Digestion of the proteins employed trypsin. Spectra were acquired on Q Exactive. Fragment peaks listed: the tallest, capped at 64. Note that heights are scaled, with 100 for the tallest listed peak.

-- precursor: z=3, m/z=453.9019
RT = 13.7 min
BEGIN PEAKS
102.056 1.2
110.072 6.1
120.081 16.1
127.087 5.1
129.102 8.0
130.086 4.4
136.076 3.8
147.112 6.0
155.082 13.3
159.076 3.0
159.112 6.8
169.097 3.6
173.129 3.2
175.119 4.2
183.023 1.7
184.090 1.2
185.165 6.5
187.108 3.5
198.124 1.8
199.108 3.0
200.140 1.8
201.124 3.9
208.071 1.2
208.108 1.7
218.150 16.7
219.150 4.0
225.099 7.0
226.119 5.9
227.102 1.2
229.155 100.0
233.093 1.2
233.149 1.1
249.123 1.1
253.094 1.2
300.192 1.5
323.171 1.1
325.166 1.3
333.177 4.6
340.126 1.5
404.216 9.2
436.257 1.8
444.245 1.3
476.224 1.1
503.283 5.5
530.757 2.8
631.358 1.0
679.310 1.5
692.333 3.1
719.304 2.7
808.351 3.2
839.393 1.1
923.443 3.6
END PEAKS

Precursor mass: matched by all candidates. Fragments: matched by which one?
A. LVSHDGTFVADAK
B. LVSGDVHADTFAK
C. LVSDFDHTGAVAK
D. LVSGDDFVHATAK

LVSHDGTFVADAK, candidate A.

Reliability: confident
Fragment matches:
- Imm-H, 110.072
- Imm-F, 120.081
- y1-H2O, 129.102
- y1-NH3, 130.086
- y1, 147.112
- a2, 185.165
- y2-H2O, 200.140
- y2-NH3, 201.124
- y2, 218.150
- b3, 300.192
- y3, 333.177
- int. SHD, 340.126
- y4, 404.216
- y5, 503.283
- y10²⁺, 530.757
- b7-H2O, 692.333
- y9, 923.443